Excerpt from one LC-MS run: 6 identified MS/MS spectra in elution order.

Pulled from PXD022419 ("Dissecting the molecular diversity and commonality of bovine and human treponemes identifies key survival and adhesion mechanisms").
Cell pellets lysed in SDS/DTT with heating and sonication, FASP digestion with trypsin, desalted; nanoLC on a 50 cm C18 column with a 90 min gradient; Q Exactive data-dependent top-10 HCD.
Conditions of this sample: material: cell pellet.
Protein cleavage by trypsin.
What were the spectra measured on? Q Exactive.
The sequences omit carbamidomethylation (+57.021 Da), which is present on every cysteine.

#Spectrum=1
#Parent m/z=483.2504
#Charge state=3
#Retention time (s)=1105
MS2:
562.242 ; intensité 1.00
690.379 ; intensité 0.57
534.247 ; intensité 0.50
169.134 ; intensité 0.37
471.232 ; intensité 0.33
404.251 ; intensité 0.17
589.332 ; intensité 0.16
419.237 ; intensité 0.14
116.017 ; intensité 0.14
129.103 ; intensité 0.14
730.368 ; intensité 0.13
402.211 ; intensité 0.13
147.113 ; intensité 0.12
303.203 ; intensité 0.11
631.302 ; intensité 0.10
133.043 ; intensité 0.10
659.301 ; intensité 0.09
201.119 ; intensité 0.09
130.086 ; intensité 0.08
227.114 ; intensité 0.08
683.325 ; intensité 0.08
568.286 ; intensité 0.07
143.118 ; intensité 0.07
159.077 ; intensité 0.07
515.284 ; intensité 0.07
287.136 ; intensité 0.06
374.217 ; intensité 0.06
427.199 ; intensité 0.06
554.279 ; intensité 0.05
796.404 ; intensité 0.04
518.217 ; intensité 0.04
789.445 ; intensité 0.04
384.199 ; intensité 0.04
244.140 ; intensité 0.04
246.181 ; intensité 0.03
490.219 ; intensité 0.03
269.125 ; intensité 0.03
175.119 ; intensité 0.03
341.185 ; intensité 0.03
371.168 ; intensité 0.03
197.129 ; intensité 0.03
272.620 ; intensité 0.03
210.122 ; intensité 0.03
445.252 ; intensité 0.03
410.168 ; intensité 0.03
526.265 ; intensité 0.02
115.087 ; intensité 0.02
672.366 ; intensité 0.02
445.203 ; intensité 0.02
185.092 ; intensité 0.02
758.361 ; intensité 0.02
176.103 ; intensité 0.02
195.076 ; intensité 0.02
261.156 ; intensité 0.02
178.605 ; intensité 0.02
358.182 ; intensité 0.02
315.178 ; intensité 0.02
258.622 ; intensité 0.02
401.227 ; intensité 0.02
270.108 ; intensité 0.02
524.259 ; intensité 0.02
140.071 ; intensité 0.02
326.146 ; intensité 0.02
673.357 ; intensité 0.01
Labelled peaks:
562.242: b(5)
690.379: y(7)
534.247: a(5)
169.134: int PV-CO
404.251: y(4)
589.332: y(6)
129.103: y(1)-H2O
730.368: a(7)
402.211: b(4)
147.113: y(1)
303.203: y(3)
133.043: immonium C(cam)
130.086: y(1)-NH3
227.114: b(2)-NH3
159.077: int GT
515.284: y(5)-NH3
287.136: int TGQ
374.217: a(4)
789.445: y(8)
384.199: b(4)-H2O
244.140: b(2)
246.181: y(2)
269.125: int TGQ-H2O
371.168: b(7)-NH3(2+)
197.129: int PV
272.620: b(5)-H2O(2+)
672.366: y(7)-H2O
758.361: b(7)
315.178: int RGT
673.357: y(7)-NH3
Call: SRGTCPVTGQTGVK
Probability: 99%

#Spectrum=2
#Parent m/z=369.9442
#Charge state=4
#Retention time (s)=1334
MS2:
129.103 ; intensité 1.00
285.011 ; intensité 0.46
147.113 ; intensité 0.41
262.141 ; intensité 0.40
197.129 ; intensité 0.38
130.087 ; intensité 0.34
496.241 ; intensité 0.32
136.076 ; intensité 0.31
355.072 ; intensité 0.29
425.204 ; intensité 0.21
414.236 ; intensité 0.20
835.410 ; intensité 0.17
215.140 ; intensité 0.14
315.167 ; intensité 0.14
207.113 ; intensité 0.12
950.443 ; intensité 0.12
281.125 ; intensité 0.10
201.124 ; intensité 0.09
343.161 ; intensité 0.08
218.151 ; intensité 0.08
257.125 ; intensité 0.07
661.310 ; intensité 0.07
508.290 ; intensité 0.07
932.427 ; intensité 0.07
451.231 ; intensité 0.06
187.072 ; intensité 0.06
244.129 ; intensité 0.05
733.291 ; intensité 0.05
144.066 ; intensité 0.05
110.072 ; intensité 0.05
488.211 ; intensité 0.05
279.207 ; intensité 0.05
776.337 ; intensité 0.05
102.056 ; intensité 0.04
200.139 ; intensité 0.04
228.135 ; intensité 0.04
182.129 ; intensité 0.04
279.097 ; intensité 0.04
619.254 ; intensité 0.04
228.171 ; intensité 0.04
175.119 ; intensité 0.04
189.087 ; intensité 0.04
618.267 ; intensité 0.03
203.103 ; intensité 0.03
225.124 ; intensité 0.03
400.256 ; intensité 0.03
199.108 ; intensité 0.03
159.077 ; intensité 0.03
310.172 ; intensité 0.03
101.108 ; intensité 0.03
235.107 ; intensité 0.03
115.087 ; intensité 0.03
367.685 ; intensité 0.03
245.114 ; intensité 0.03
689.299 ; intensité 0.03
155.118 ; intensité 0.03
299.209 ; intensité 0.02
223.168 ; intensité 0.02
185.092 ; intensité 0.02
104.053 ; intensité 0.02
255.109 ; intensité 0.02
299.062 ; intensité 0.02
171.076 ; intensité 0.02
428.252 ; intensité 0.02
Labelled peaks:
129.103: y(1)-H2O
147.113: y(1)
130.087: y(1)-NH3
414.236: b(4)
835.410: y(7)
315.167: y(3)-NH3
950.443: y(8)
201.124: y(2)-NH3
218.151: y(2)
932.427: y(8)-H2O
488.211: int DTDR
200.139: y(2)-H2O
228.171: b(2)
199.108: b(4)-NH3(2+)
310.172: y(5)(2+)
101.108: immonium K
367.685: y(6)(2+)
299.209: b(3)
104.053: immonium M
428.252: int KADI
Call: VKADIDTDRMNAK
Probability: 99%

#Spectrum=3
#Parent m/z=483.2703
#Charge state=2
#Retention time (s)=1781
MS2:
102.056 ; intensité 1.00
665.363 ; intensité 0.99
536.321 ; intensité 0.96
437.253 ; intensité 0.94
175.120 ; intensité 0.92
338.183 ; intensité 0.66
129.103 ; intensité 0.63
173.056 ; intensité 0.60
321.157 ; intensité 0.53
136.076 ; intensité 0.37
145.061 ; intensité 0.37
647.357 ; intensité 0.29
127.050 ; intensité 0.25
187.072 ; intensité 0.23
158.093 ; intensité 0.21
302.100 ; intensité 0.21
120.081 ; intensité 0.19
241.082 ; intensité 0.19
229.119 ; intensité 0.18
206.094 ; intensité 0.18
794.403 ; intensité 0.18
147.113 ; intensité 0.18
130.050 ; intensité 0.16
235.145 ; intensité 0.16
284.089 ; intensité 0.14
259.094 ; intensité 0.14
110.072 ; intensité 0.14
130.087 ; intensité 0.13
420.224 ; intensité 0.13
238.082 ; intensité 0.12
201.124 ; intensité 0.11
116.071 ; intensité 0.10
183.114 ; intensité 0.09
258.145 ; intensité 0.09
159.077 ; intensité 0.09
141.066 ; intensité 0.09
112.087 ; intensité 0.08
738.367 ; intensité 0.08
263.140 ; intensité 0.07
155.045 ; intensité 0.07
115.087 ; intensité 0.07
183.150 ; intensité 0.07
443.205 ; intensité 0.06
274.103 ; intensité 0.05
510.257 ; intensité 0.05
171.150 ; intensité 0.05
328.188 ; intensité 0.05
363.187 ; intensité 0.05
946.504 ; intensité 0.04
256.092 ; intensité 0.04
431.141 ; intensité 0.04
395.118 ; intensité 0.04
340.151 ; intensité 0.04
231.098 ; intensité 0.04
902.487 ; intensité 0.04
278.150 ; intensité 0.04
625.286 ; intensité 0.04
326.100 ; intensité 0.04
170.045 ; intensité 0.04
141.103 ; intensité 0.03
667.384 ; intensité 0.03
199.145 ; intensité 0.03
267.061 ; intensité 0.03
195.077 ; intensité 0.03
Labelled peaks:
102.056: immonium E
129.103: y(1)-H2O
120.081: immonium F
147.113: y(1)
130.087: y(1)-NH3
258.145: y(2)-H2O
738.367: y(6)
510.257: y(4)
363.187: y(3)
625.286: y(5)
Call: KVLDFSEK
Probability: 90%
Probable second peptide in the scan: DGEEVVYR, charge 2, m/z 483.73; its peaks: b(2) 173.056, y(1) 175.120, b(3) 302.100, y(2) 338.183, b(4) 431.141, y(3) 437.253, y(4) 536.321, y(5) 665.363, y(6) 794.403

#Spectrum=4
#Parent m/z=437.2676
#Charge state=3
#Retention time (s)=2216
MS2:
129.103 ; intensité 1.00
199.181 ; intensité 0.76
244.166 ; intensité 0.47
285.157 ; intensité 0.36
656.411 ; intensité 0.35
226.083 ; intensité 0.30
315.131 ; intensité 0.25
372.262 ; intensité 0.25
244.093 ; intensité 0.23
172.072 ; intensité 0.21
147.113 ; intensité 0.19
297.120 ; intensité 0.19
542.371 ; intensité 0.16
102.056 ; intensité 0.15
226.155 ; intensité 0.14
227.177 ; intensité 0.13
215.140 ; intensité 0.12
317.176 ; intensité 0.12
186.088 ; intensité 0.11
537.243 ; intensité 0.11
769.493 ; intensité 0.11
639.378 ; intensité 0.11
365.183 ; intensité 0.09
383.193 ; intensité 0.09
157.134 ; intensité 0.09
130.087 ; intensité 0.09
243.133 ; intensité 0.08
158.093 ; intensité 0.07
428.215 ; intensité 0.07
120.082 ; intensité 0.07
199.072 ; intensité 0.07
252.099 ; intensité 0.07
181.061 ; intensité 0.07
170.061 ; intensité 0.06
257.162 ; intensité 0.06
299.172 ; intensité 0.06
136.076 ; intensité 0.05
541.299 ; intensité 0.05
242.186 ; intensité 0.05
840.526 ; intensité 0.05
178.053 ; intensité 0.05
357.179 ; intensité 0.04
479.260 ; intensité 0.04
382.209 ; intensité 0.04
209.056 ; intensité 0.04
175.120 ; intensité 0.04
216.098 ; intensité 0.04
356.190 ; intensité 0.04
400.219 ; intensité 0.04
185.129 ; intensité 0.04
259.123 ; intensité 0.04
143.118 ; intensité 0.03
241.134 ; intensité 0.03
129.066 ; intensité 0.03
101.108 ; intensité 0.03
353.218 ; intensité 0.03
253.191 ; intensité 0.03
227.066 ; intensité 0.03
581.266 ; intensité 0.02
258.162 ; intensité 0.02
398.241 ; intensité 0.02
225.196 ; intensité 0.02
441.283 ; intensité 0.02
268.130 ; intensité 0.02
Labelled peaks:
129.103: y(1)-H2O
199.181: a(2)
244.166: y(2)
285.157: int ING
656.411: y(6)
315.131: int ENA
372.262: y(3)
147.113: y(1)
297.120: int ENA-H2O
542.371: y(5)
102.056: immonium E
226.155: y(2)-H2O
227.177: b(2)
769.493: y(7)
639.378: y(6)-NH3
130.087: y(1)-NH3
428.215: int IENA
299.172: int NAI
541.299: b(5)
840.526: y(8)
357.179: int IEN
356.190: int AING
101.108: immonium K
398.241: int INGI
Call: LIENAINGIKPK
Probability: 99%

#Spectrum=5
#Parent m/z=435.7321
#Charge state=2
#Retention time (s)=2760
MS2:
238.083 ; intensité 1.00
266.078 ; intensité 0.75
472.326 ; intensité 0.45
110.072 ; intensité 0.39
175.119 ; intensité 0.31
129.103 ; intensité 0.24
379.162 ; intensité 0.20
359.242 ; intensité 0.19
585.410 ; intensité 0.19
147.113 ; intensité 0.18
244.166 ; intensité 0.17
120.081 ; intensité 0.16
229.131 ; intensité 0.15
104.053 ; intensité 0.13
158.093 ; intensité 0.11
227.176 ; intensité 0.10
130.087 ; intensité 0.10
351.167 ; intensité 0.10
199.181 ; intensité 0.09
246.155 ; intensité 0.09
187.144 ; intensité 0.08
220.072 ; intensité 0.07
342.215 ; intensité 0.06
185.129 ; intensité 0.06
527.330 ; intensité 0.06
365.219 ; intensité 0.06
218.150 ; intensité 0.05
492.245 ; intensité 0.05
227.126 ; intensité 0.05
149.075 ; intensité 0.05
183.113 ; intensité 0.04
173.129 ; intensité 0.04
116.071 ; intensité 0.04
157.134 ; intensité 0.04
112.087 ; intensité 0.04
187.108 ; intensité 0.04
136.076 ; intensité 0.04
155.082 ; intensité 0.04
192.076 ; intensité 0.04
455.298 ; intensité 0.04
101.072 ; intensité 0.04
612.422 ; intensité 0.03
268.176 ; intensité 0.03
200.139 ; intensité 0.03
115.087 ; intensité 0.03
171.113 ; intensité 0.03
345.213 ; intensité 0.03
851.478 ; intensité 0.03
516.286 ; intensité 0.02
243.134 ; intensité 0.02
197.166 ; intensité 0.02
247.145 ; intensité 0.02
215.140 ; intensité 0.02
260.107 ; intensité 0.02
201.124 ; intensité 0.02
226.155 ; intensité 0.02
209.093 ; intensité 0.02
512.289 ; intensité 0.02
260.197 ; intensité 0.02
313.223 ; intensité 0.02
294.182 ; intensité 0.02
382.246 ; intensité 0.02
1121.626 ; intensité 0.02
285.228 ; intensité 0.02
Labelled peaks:
129.103: y(1)-H2O
147.113: y(1)
120.081: immonium F
104.053: immonium M
130.087: y(1)-NH3
365.219: y(3)
218.150: y(2)
101.072: immonium Q
200.139: y(2)-H2O
260.107: b(2)
201.124: y(2)-NH3
512.289: y(4)
Call: MQVFFAK
Probability: 90%

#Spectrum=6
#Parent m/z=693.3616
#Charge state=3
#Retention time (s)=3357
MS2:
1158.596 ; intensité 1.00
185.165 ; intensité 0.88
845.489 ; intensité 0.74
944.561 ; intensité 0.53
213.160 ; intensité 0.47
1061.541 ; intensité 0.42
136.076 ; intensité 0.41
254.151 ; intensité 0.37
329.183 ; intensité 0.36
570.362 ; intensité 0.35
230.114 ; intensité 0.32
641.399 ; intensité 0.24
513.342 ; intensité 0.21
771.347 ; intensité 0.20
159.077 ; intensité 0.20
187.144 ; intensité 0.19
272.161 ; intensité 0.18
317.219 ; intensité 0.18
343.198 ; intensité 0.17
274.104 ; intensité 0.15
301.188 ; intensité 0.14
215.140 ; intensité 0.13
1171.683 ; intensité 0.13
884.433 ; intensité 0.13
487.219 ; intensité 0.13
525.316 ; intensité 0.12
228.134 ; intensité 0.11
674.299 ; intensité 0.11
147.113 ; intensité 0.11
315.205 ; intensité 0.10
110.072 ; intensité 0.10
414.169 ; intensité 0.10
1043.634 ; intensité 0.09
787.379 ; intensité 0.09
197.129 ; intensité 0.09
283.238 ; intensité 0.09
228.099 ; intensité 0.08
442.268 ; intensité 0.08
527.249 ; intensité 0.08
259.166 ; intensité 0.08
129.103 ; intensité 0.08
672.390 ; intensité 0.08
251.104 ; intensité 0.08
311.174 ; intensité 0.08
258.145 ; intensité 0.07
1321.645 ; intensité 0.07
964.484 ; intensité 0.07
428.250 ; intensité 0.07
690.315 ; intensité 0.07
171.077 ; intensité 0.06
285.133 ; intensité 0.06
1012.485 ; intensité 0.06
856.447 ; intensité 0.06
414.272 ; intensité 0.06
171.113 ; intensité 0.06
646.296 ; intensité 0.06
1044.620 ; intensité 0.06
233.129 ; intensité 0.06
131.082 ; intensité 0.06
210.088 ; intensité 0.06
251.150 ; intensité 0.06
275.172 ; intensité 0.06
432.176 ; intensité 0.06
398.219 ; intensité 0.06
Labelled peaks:
1158.596: y(9)
185.165: a(2)
213.160: b(2)
1061.541: y(8)
136.076: immonium Y
771.347: int PPYEFH
274.104: int SAD
487.219: int PPYE
525.316: y(4)
674.299: int PYEFH
147.113: y(1)
110.072: immonium H
787.379: int PYEFHL
129.103: y(1)-H2O
672.390: y(5)
258.145: y(2)-NH3
1321.645: y(10)
964.484: y(7)
275.172: y(2)
398.219: int FHL
Call: IVLGTSADYPPYEFHLQK
Probability: 99%
Probable second peptide in the scan: ITGAVVGFAGPVGLK, charge 2, m/z 693.41; its peaks: b(2) 215.140, b(3) 272.161, y(3) 317.219, b(4) 343.198, b(5) 442.268, y(5) 513.342, y(6) 570.362, y(7) 641.399, y(9) 845.489, y(10) 944.561, y(13) 1171.683